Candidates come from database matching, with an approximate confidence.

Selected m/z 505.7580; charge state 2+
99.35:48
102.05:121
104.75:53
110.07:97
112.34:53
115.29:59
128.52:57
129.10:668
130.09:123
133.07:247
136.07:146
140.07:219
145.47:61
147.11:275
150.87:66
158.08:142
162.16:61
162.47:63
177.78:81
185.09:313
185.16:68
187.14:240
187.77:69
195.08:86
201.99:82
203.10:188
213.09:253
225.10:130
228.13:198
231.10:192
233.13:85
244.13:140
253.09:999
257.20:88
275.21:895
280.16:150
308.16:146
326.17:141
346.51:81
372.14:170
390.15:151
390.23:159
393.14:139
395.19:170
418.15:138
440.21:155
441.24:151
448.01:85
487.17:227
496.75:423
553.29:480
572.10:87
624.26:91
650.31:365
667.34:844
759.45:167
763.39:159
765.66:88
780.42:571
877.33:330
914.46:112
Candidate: ETLNYDKK
P(correct): 99%
Also possible: nothing close
Modifications: none
Error: -6.5 ppm
Protein's organism: Flavobacterium johnsoniae
Order not shown by the fragments: none
Ion assignments: 147.11 (y1), 275.21 (y2), 390.23 (y3), 553.29 (y4), 667.34 (y5), 780.42 (y6), 441.24 (y7^2), 231.10 (b2), 129.10 (y1-H2O), 130.09 (y1-NH3), 257.20 (y2-H2O), 650.31 (y5-NH3), 763.39 (y6-NH3), 213.09 (b2-H2O), 326.17 (b3-H2O), 440.21 (b4-H2O), 102.05 (a1), 203.10 (a2), 496.75 (precursor-H2O^2), 228.13 (internal LN), 244.13 (internal DK), 393.14 (internal NYD), 136.07 (Y immonium)

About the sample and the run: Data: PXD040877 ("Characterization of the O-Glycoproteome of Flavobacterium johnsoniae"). The origin of the sample is Flavobacterium johnsoniae UW101. Sample conditions: strain: UW101; material: soluble fraction; extract: SDS-PAGE gel bands, trypsin digest. The peptides result from digestion with trypsin. Acquisition instrument: Orbitrap Fusion Lumos.